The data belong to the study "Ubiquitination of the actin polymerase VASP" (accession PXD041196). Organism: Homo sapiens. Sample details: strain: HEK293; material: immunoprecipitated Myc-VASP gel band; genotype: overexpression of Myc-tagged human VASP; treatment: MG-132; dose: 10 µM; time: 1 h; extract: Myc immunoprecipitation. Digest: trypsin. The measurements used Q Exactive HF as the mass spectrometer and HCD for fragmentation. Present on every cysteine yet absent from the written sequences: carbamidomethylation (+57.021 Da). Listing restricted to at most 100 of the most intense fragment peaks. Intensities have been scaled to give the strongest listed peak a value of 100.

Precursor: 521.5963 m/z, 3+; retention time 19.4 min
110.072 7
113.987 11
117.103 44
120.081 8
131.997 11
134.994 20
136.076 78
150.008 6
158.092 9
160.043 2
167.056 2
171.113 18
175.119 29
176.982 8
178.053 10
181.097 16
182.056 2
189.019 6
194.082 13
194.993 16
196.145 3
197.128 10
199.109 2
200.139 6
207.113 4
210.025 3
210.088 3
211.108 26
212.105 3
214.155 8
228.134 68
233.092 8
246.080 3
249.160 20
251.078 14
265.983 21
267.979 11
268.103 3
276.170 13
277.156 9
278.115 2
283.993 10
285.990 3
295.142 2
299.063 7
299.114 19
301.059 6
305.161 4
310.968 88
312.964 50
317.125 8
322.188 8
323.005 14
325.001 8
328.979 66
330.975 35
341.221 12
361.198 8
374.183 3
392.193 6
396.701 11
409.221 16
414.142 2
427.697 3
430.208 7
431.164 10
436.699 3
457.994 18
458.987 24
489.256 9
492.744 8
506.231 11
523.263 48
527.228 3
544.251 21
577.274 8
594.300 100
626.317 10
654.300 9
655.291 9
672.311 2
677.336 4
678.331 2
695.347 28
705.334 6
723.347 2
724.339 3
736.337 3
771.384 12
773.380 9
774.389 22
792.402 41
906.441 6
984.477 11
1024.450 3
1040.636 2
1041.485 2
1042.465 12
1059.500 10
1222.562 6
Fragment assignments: 175.119 y(1) +R; 322.188 y(2) +F; 409.221 y(3) +S; 523.263 y(4) +N; 594.300 y(5) +A; 695.347 y(6) +T; 792.402 y(7) +P; 396.701 y(7)²⁺; 906.441 y(8) +N; 1059.500 y(9) +H(+15.99); 1222.562 y(10) +Y; 228.134 b(2) +VQ; 341.221 b(3) +I; 771.384 b(6) +YH(+15.99)N; 158.092 y(1)-NH3; 305.161 y(2)-NH3; 392.193 y(3)-NH3; 506.231 y(4)-NH3; 577.274 y(5)-NH3; 677.336 y(6)-H2O; 774.389 y(7)-H2O; 1041.485 y(9)-H2O; 1042.465 y(9)-NH3; 723.347 y(12)-H2O²⁺; 211.108 b(2)-NH3; 200.139 a(2); 171.113 internal PT-CO; 181.097 internal PT-H2O; 199.109 internal PT; 212.105 internal NP; 249.160 internal IY-CO; 268.103 internal H(+15.99)N; 277.156 internal IY; 317.125 internal YH(+15.99); 430.208 internal IYH(+15.99); 544.251 internal IYH(+15.99)N; 110.072 imm H; 120.081 imm F; 136.076 imm Y
Suggested sequence: VQIYH(+15.99)NPTANSFR (prob. 90%)
Modifications: oxidation on H5 | Elemental formula: C69H103N21O21 | Bond coverage: 11 of 12 | Protein: Vasodilator-stimulated phosphoprotein (VASP, P50552) | Residues the ladder does not order: V1-Q2